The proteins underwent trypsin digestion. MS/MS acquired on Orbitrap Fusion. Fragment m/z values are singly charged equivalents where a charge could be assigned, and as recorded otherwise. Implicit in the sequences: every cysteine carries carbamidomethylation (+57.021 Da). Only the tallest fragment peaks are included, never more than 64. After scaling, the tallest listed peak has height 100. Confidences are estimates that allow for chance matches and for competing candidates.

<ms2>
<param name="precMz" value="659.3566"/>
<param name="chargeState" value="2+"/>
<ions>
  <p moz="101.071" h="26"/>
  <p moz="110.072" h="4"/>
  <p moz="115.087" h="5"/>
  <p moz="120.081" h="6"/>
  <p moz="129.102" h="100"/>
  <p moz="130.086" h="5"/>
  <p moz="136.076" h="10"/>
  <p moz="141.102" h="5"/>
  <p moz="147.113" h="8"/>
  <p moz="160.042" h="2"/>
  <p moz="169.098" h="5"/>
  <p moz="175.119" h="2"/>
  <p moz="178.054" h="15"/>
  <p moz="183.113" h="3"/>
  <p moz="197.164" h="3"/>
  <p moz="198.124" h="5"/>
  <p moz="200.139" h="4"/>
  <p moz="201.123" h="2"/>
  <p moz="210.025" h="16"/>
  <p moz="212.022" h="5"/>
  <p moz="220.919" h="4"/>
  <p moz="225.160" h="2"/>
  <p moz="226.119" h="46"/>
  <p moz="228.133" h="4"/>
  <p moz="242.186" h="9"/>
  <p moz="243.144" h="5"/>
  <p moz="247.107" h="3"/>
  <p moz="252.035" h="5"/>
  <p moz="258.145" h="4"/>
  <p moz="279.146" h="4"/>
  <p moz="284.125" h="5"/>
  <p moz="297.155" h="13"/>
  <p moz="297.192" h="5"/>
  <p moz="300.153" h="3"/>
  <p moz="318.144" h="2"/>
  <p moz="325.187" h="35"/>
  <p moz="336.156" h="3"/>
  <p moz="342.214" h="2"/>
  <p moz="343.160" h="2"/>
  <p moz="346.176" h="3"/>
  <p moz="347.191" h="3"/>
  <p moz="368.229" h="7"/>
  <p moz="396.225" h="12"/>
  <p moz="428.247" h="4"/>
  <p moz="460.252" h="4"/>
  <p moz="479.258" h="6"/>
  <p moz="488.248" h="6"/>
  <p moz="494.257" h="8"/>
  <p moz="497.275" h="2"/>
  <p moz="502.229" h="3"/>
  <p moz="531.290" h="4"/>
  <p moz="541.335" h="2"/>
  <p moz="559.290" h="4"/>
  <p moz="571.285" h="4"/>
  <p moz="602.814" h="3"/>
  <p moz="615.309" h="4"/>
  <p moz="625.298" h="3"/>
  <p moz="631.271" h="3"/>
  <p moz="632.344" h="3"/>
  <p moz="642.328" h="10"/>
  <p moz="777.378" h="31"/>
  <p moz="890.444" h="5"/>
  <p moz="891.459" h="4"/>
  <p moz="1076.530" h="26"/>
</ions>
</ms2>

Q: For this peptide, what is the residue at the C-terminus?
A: K = lysine.

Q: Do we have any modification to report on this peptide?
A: None to report.

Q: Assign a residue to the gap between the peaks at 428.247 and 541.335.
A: The distance between the peaks is 113.088, which fits the residue mass of leucine or isoleucine (L/I), 113.084.

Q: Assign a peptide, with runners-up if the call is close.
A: LKGELPADFAEK [0.99]

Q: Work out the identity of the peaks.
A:
ion	m/z
y1-18	129.102
y7	777.378
y10	1076.530
b2	242.186
y1	147.113
y4	494.257
imm F	120.081
y8	890.444
int(PAD)	284.125
y1-17	130.086
y2-18	258.145
b4	428.247
y11^2+	602.814
int(PADFA)	502.229
int(GEL)	300.153
y3	347.191
int(PADFAE)	631.271
b2-17	225.160
b5	541.335